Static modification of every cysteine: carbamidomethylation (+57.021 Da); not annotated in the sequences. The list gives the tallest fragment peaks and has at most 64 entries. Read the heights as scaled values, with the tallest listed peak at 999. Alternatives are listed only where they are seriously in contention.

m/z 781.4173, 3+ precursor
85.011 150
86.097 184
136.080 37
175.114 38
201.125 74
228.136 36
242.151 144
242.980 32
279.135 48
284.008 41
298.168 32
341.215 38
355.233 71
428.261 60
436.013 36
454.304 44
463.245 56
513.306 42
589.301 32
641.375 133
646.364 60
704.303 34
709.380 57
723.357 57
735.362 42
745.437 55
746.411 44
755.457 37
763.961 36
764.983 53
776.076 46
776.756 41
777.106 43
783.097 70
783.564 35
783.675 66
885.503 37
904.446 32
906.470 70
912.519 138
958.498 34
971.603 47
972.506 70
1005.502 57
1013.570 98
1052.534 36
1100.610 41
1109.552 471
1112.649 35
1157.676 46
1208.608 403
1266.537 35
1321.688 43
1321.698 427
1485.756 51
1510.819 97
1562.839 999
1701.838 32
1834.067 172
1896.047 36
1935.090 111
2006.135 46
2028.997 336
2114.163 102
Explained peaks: 86.097 Imm-L/I, 201.125 a(2)+, 428.261 y(4)+, 641.375 y(6)+, 704.303 b(6)+, 735.362 b(14)-H2O++, 912.519 y(9)+, 1013.570 y(10)+, 1112.649 y(11)+, 1896.047 y(18)+, 2114.163 y(20)+
Shortlist:
  DISMQELSPTKVTGTLNVPVGR, probability 0.90
Mods: none; Formula: C100H172N28O34S; Monoisotopic mass: 2341.2311 Da; Intensity explained: 15%; Bonds covered: 8 of 21; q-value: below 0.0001; Precursor neutral mass: 2341.230 Da; Order taken from the database: D1-I2, S3-M4, Q5-E6, L7-K11, G14-L16, N17-V18, P19-R22
Probable co-eluting peptide: IQLVGDDLFVTNTK, 2+, precursor 781.92. Ions: 242.151 b(2)+, 355.233 b(3)+, 454.304 b(4)+, 1109.552 y(10)+, 1321.698 y(12)+

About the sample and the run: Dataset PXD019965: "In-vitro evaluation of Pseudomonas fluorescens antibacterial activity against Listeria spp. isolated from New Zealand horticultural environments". The material is from Pseudomonas fluorescens. Sample details: material: cells; medium: BHI broth; time: 24 h growth; extract: whole-cell lysate, tryptic digest. enzyme=trypsin. The measurements were made on TripleTOF 6600.